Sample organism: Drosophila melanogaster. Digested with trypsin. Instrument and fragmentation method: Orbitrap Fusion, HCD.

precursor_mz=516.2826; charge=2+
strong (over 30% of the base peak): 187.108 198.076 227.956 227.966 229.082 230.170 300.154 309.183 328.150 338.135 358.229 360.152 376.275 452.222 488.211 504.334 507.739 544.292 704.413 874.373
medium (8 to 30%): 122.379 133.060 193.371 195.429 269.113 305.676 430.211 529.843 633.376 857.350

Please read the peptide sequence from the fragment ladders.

The neutral mass calculated from the precursor m/z 516.2826 and charge 2+ is 1030.551 Da.

The y-ion series, read from the C-terminus, with a start of 19.018 (water plus a proton):
y1 376.275: +357.257 = K(+229.16)
y2 504.334: +128.059 = Q
y3 633.376: +129.042 = E
y4 704.413: +71.037 = A
From the last y ion up to MH+: 327.14 = a gap, not read here

From the N-terminus, the b series, with one proton (1.007) as its origin:
b2 229.082: +228.075 = a gap, perhaps M + P, or N + N
b3 328.150: +99.068 = V

These singly charged ions give only part of the sequence: (228.075 Da)VAEQK(+229.16).

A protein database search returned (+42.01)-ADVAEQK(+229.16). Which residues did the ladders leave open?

The gap of 228.075 is (+42.01)-AD, calculated 228.075.
The whole peptide comes to 1030.550 Da, against 1030.551 measured.

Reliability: very high
Peak assignments:
376.275 → y1
504.334 → y2
633.376 → y3
704.413 → y4
229.082 → b2
328.150 → b3
300.154 → a3
230.170 → tag ion